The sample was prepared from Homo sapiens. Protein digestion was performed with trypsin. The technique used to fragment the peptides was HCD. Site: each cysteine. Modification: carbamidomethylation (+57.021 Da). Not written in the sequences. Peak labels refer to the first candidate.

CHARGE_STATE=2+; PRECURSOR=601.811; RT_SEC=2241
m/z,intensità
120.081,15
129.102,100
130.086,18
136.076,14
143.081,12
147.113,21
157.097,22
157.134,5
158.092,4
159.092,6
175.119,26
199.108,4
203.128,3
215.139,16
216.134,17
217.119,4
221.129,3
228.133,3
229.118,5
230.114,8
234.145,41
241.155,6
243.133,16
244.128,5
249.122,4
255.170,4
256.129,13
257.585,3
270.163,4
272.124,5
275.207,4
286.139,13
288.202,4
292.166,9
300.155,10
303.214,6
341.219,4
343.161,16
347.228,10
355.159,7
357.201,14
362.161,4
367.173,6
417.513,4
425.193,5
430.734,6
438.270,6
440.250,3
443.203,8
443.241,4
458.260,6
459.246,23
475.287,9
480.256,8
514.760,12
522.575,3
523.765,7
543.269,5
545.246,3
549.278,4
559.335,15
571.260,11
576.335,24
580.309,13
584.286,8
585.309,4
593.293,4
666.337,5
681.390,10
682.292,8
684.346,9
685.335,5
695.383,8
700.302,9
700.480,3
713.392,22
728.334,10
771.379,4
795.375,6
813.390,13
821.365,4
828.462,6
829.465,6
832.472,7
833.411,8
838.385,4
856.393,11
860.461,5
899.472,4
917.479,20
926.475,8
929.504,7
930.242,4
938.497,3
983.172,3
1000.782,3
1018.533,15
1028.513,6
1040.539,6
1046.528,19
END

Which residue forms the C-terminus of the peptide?
It is lysine (K).

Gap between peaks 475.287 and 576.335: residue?
With a residue mass of 101.048, threonine (T) matches the gap of 101.048.

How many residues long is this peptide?
The peptide has 10 residues.

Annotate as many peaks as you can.
y1 +K: 147.113
y2 +S: 234.145
y3 +I: 347.228
y4 +Q: 475.287
y5 +T: 576.335
y6 +H: 713.392
y6 2+: 357.201
y7 +F: 860.461
y7 2+: 430.734
y8 +G: 917.479
y8 2+: 459.246
y9 +E: 1046.528
y9 2+: 523.765
b1 +(+43.01)-L: 157.097
b2 +E: 286.139
b3 +G: 343.161
b6 +FHT: 728.334
b7 +Q: 856.393
y1-NH3: 130.086
y2-H2O: 216.134
y2-NH3: 217.119
y4-NH3: 458.260
y6-H2O: 695.383
y8-H2O: 899.472
y9-H2O: 1028.513
y9-H2O 2+: 514.760
b7-H2O: 838.385
a1: 129.102
precursor-NH3 2+: 593.293
TQ internal: 230.114
HTQ internal: 367.173
GFHT internal: 443.203
HTQI internal: 480.256
immonium F: 120.081

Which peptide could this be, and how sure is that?
(+43.01)-LEGFHTQISK - firm, 99%

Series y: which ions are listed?
y1, y2, y3, y4, y5, y6, y7, y8 and y9.

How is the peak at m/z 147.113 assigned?
Assignment for m/z 147.113: y1, i.e. the last residue (K), charge 1+.